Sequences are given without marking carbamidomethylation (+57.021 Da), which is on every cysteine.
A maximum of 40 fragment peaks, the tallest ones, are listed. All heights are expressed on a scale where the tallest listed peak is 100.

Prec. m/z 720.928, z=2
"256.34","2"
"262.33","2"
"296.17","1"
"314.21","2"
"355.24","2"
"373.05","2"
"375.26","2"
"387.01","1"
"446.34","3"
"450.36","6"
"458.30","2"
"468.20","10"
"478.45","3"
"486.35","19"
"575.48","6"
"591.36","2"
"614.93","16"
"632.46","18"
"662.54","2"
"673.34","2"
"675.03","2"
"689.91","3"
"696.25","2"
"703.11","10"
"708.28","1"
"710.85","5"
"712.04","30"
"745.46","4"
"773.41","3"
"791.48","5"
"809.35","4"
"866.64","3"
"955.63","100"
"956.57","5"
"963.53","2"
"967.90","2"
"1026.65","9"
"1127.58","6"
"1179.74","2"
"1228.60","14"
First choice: IVTTAPLIGEAISR [99%]
Modifications: none
Chemical formula: C64H113N17O20
Calculated monoisotopic mass: 1439.8348 Da
Intensity explained: 83%
Cleavages seen: 10 of 13
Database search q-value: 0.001
Organism: Rhizobium johnstonii
Observed mass: 1439.841 Da
Stretches of unproven order: I1-V2, P6-L7, S13-R14
Explained peaks: 955.63 [y9]; 712.04 [parent-H2O^2+]; 486.35 [b5]; 632.46 [y6]; 614.93 [y12^2+]; 1228.60 [y12]; 468.20 [b5-H2O]; 1026.65 [y10]; 1127.58 [y11]; 575.48 [y5]; 956.57 [y9 isotope]; 791.48 [b8-H2O]; 745.46 [y7]; 478.45 [y9^2+]; 446.34 [y4]; 866.64 [b9]; 262.33 [y2]; 458.30 [a5]; 1179.74 [b12]; 314.21 [b3]; 375.26 [y3]; 296.17 [b3-H2O]

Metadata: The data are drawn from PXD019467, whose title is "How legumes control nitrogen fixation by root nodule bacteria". The material is from Rhizobium johnstonii 3841. Bacteroids (Percoll-purified from pea nodules) mixed 1:1 by protein with 15N-labelled AMS-succinate cultures; methanol-chloroform precipitation, SDS-PAGE, 12-15 gel slices, in-gel trypsin digestion; nanoAcquity C18 nanoLC, LTQ-Orbitrap, top-5 CID data-dependent. The sample: strain: 3841; material: bacterial cells (nodule bacteroids mixed with free-living cells); mix: unlabelled pea nodule bacteroids vs 15N-labelled free-living cells (AMS with succinate). Digestion enzyme: trypsin. For these measurements the instrument was LTQ Orbitrap and fragmentation was done by CID. Fragment tolerance: 0.5 m/z.